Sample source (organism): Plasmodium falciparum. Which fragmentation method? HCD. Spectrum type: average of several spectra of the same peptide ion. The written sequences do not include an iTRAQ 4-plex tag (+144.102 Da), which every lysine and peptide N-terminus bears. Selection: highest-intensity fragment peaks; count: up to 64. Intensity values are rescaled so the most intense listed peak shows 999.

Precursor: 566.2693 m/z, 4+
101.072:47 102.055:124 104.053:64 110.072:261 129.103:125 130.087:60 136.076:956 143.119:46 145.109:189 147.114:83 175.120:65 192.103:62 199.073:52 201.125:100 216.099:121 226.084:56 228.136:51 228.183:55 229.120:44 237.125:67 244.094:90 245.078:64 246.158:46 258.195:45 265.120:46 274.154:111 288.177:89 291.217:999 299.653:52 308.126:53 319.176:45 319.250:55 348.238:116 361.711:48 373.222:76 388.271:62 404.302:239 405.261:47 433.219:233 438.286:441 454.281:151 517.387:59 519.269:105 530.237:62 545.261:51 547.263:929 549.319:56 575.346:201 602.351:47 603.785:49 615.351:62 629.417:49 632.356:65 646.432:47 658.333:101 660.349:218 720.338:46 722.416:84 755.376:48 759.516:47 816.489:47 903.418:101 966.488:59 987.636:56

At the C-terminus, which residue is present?
Residue: lysine (K).

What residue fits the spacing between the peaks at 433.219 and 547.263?
A gap of 114.044 fits asparagine (N), residue mass 114.043.

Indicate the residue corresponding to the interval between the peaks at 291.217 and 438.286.
The gap equals 147.069 and corresponds to phenylalanine (F), which has a residue mass of 147.068.

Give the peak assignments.
102.055 E immonium; 110.072 H immonium; 136.076 Y immonium; 145.109 tag ion; 216.099 int TN; 226.084 int NE-H2O; 228.136 int NI; 237.125 int YT-CO; 244.094 int NE; 245.078 int ED; 265.120 int YT; 288.177 y3++; 291.217 y1+; 319.176 b2+; 361.711 y4++; 433.219 b3+; 438.286 y2+; 519.269 a4+; 530.237 b4-NH3+; 547.263 b4+; 575.346 y3+; 603.785 y8-H2O++; 632.356 a5+; 660.349 b5+; 720.338 y10++; 722.416 y4+; 966.488 y6+

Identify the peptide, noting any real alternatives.
SSNNIYTNEEDEFHFK (confidence 99%)

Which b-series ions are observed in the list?
b2, b3, b4 and b5.

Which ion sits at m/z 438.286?
Peak m/z 438.286 -> y2+: the last 2 residues (FK), charge 1+.

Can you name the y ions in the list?
y1, y2, y3, y4, y6 and y10.